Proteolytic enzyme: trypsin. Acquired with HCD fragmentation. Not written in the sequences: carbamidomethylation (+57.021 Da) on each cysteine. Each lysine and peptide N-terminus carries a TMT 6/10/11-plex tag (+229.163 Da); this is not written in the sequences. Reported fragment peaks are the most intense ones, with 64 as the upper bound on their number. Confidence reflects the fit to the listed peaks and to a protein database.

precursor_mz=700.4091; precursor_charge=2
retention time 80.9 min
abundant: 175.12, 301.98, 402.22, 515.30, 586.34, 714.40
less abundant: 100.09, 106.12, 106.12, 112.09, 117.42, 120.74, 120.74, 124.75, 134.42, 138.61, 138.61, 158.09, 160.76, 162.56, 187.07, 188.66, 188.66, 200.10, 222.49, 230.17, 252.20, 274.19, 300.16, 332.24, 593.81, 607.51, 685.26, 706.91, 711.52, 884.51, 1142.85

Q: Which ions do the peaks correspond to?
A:
mz,ion
112.09,imm R-NH3
158.09,y1-NH3
175.12,y1
187.07,internal GE
200.10,internal AQ
230.17,whole tag
274.19,y2
300.16,internal DLA
402.22,b2
515.30,b3
586.34,b4
714.40,b5
884.51,b7

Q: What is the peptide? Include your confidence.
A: GDLAQIGELVR (99%)

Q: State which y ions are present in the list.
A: y1 and y2.